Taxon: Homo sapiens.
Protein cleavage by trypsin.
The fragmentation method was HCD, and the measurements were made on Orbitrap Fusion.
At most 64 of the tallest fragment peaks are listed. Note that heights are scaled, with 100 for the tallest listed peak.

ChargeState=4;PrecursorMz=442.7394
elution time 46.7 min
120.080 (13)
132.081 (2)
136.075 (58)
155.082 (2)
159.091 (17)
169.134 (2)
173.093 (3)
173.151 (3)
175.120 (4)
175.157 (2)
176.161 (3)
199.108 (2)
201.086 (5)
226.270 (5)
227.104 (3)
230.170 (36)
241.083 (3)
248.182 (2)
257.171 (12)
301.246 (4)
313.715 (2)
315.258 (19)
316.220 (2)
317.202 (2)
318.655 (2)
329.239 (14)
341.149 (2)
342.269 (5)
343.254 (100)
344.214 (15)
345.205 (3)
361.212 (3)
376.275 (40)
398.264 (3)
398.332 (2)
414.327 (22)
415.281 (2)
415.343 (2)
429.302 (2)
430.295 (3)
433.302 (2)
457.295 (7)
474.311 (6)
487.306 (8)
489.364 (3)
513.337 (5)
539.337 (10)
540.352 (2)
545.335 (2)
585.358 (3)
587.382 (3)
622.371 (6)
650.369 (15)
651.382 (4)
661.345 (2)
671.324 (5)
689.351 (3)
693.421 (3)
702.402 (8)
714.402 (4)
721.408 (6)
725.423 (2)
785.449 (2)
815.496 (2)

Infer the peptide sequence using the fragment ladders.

Precursor m/z 442.7394, charge 4+, neutral mass 1766.928 Da.

y series, read from the C-terminus, starting from water plus a proton (19.018):
y1 376.275: +357.257 = K(+229.16)
y2 539.337: +163.062 = Y
y3 725.423: +186.086 = W
Subtracting the last y ion from MH+: 1042.51 = a stretch that the mass alone does not identify

b series, N-terminal residue first, counted from a proton (1.007):
b1 344.214: +343.207 = N with the terminal +229.16
b2 457.295: +113.081 = L/I
b3 585.358: +128.063 = Q
b4 714.402: +129.044 = E
b5 785.449: +71.047 = A

Between the cleavages of b 785.449 and y 725.423, by the precursor mass: 258.07 = possibly E + E

Sequence with mass gaps: (tmt)-NLQEA[258.07 Da]WYK(tmt). I and L are not distinguished.

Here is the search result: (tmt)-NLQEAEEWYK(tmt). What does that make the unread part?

EE weighs 258.085, for the gap of 258.07.
Whole peptide: calculated 1766.924 Da, measured 1766.928.

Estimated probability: 99%
Fragment matches: y1 +K(tmt) at 376.275, y2 +Y at 539.337, y3 +W at 725.423, b1 +(tmt)-N at 344.214, b2 +L at 457.295, b3 +Q at 585.358, b4 +E at 714.402, b5 +A at 785.449, a1 at 316.220, a2 at 429.302, imm. Y at 136.075, imm. W at 159.091, tag ion at 230.170